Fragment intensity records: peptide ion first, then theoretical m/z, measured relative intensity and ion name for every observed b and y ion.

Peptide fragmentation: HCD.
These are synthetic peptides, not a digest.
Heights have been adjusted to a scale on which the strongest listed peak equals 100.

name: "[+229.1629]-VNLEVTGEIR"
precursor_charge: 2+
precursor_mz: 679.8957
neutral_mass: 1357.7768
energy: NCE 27
mz: [288.203, 1071.588, 1030.553, 175.119, 329.239, 685.408, 674.383, 784.477, 443.282, 1184.672, 556.366, 803.426, 885.524, 916.510, 942.546, 575.315, 474.267]
intensity: [100, 75, 31, 29, 29, 26, 19, 18, 13, 12, 9, 9, 9, 7, 7, 5, 3]
assignment: ["y2", "b8", "y9", "y1", "b1", "b4", "y6", "b5", "b2", "b9", "b3", "y7", "b6", "y8", "b7", "y5", "y4"]

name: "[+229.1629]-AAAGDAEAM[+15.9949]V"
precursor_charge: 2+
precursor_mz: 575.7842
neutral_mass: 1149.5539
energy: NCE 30
mz: [815.410, 886.447, 265.122, 615.330, 686.367, 336.159, 443.282, 372.244, 500.303, 1033.482, 301.207, 118.086]
intensity: [100, 78, 62, 58, 52, 19, 10, 8, 7, 5, 4, 1]
assignment: ["b7", "b8", "y2", "b5", "b6", "y3", "b3", "b2", "b4", "b9", "b1", "y1"]

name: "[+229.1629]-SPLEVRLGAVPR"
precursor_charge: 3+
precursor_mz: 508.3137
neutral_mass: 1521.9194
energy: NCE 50
mz: [317.202, 175.119, 656.382, 272.172, 612.383, 527.339, 499.299, 434.280, 456.279, 442.277, 541.332, 755.450, 414.255, 371.240, 603.870, 576.851, 996.595]
intensity: [100, 95, 62, 49, 49, 48, 35, 11, 11, 10, 10, 8, 7, 6, 5, 3, 3]
assignment: ["b1", "y1", "b4", "y2", "y6", "b3", "y5", "y8²⁺", "b6²⁺", "y4", "b8²⁺", "b5", "b2", "y3", "y11²⁺", "b9²⁺", "y9"]

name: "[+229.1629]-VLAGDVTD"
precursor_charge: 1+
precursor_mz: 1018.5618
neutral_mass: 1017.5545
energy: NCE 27
mz: [685.408, 784.477, 442.323, 329.239, 513.360, 885.524, 570.381, 690.330]
intensity: [100, 58, 38, 37, 37, 36, 14, 10]
assignment: ["b5", "b6", "b2", "b1", "b3", "b7", "b4", "y7"]

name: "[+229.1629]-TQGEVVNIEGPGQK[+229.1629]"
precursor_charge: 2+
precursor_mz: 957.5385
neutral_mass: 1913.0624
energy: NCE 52
mz: [331.218, 645.341, 516.298, 459.276, 376.276, 744.409, 504.334, 844.473, 658.409, 715.430, 843.477, 561.356, 957.520, 728.404]
intensity: [100, 99, 51, 49, 36, 20, 5, 5, 4, 4, 4, 3, 3, 2]
assignment: ["b1", "b4", "b3", "b2", "y1", "b5", "y2", "y6", "y4", "y5", "b6", "y3", "b7", "y12²⁺"]

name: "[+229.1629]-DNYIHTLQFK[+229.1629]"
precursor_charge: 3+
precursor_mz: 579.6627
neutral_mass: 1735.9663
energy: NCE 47
mz: [622.303, 459.240, 735.387, 376.276, 523.344, 345.197, 651.403, 436.727, 764.487, 487.251, 865.534, 872.446]
intensity: [100, 73, 40, 28, 25, 20, 14, 7, 7, 3, 3, 1]
assignment: ["b3", "b2", "b4", "y1", "y2", "b1", "y3", "b5²⁺", "y4", "b6²⁺", "y5", "b5"]